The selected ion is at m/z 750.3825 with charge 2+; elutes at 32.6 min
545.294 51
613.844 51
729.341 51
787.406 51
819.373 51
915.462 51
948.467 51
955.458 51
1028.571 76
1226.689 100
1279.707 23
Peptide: DGTPTLQLESVDPK
Chance of being right: 90%
Runners-up: none found
Modified residues: none
Formula: C64H106N16O25
Calculated mass: 1498.7515 Da
Precursor error: -0.7 ppm
Share of listed intensity explained: 71%
Bonds covered: 5 of 13
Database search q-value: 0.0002
From protein: Interleukin-1 beta (Il1b, P10749)
Residues: 192-205
Organism: Mus musculus
Measured neutral mass: 1498.750 Da
Peak annotations: 545.294 = y(5); 613.844 = y(11)++; 787.406 = y(7); 915.462 = y(8); 955.458 = b(9); 1028.571 = y(9); 1226.689 = y(11)

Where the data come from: Sample species: Mus musculus. Protease: trypsin. These spectra were measured on TripleTOF 6600.